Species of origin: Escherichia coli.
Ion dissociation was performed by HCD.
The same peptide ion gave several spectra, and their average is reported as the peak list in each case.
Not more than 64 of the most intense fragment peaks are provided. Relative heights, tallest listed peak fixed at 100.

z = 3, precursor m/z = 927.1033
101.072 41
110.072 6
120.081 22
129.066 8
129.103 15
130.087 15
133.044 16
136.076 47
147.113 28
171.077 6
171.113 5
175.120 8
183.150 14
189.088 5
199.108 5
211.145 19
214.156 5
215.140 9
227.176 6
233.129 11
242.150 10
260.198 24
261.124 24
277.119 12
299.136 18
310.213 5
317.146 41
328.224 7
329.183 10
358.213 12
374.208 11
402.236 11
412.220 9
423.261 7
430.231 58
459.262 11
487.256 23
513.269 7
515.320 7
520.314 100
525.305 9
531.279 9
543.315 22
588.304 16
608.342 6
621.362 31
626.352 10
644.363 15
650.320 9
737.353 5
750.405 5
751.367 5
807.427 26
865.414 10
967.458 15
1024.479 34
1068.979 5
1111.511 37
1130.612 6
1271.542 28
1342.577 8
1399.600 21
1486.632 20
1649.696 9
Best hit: TSQLITPLFEYSGAC[+57.0215]SGC[+57.0215]GETPYIK
Chance of being right: 99%
Mods: carbamidomethylation on C15 and carbamidomethylation on C18 | Molecular formula: C122H187N29O41S2 | Theoretical neutral mass: 2778.2881 Da | Cleavages seen: 20 of 24 | Organism: Escherichia coli | Order not fixed by the main ion series: T1-S2, P7-E10
Peak identities: y1+ +K 147.113; y2+ +I 260.198; y3+ +Y 423.261; y4+ +P 520.314; y5+ +T 621.362; y6+ +E 750.405; y7+ +G 807.427; y8+ +C[+57.0215] 967.458; y9+ +G 1024.479; y10+ +S 1111.511; y11+ +C[+57.0215] 1271.542; y12+ +A 1342.577; y13+ +G 1399.600; y14+ +S 1486.632; y15+ +Y 1649.696; b2+ +TS 189.088; b3+ +Q 317.146; b4+ +L 430.231; b5+ +I 543.315; b6+ +T 644.363; b10+ 1130.612; y1-H2O+ 129.103; y1-NH3+ 130.087; b2-H2O+ 171.077; b3-H2O+ 299.136; b4-H2O+ 412.220; b5-H2O+ 525.305; b6-H2O+ 626.352; a4+ 402.236; a5+ 515.320; internal GA 129.066; internal TP-CO 171.113; internal PL-CO 183.150; internal TP 199.108; internal PL 211.145; internal QL-CO 214.156; internal IT 215.140; internal LI 227.176; internal PY-CO 233.129; internal QL 242.150; internal PY 261.124; internal FE 277.119; internal LIT-H2O 310.213; internal LIT 328.224; internal SQL 329.183; internal PLF 358.213; internal PYI 374.208; internal TPLF 459.262; internal PLFE 487.256; internal PLFEY 650.320; internal PLFEYS 737.353; immonium Q 101.072; immonium F 120.081; immonium C(cam) 133.044; immonium Y 136.076